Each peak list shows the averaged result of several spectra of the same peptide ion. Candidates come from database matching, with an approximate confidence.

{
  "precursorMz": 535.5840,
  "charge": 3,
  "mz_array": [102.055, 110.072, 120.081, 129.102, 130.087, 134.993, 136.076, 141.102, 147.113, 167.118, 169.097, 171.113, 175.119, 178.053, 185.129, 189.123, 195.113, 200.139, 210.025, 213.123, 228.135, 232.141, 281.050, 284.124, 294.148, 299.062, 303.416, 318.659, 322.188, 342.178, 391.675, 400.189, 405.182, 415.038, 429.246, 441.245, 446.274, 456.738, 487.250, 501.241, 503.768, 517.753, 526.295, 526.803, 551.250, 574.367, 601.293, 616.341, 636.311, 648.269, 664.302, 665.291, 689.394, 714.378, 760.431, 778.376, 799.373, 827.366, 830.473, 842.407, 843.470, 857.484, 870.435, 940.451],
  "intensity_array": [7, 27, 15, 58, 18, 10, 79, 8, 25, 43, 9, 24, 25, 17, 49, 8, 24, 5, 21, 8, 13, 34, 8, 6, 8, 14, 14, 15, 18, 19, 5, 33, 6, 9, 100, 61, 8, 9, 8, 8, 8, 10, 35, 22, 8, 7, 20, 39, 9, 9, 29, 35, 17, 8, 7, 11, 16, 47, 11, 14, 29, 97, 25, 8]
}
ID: SQREYYLNEQM[+15.9949]K (99%)
Modified residues: oxidation on M11; Calculated monoisotopic mass: 1603.7301 Da; Matched intensity: 30%; Species: Escherichia coli; Residues whose order the peaks leave open: S1-E4, E9-Q10
What each peak is: 102.055 (E immonium), 129.102 (y_1-H2O), 130.087 (y_1-NH3), 136.076 (Y immonium), 147.113 (y_1), 294.148 (y_2), 405.182 (y_3-NH3), 487.250 (y_4-CH4SO), 501.241 (b_4), 551.250 (y_4), 601.293 (y_5-CH4SO), 636.311 (a_5), 648.269 (y_5-NH3), 664.302 (b_5), 665.291 (y_5), 714.378 (y_6-CH4SO), 778.376 (y_6), 799.373 (a_6), 827.366 (b_6), 940.451 (b_7)

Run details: The analysed material came from Escherichia coli. Ions fragmented via HCD.